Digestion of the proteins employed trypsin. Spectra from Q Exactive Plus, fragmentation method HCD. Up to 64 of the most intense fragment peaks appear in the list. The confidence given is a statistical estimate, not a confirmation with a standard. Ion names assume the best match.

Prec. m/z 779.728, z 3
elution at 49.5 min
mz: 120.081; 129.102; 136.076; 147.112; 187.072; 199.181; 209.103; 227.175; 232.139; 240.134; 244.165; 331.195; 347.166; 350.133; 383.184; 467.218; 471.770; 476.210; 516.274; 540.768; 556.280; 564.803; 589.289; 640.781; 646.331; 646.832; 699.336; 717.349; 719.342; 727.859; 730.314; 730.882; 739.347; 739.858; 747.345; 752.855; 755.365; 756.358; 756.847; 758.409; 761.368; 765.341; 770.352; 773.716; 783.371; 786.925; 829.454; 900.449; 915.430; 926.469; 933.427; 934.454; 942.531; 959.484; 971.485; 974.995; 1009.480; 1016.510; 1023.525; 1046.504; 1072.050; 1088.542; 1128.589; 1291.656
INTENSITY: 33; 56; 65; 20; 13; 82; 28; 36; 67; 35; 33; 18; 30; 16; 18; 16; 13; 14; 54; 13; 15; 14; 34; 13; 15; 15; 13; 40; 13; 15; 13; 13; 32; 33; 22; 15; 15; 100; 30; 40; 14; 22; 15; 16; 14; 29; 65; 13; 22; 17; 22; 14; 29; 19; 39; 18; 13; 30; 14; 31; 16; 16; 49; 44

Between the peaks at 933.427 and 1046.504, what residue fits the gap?
That is a gap of 113.077, so it matches leucine or isoleucine (L/I) (residue mass 113.084).

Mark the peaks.
129.102 [y1-H2O]; 136.076 [imm. Y]; 147.112 [y1]; 240.134 [b2-H2O]; 244.165 [y2]; 331.195 [y3]; 350.133 [internal YGE]; 467.218 [b8++]; 471.770 [y8++]; 516.274 [y5]; 556.280 [y10-NH3++]; 564.803 [y10++]; 646.331 [y11++]; 646.832 [y11++ iso1]; 758.409 [y6]; 765.341 [b6]; 773.716 [p-H2O+++]; 786.925 [y14++]; 829.454 [y7]; 915.430 [b8-H2O]; 933.427 [b8]; 942.531 [y8]; 1046.504 [b9]; 1128.589 [y10]; 1291.656 [y11]

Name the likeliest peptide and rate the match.
#1 EKYETNPALYGELAK[GG]GQSPK, probability 99%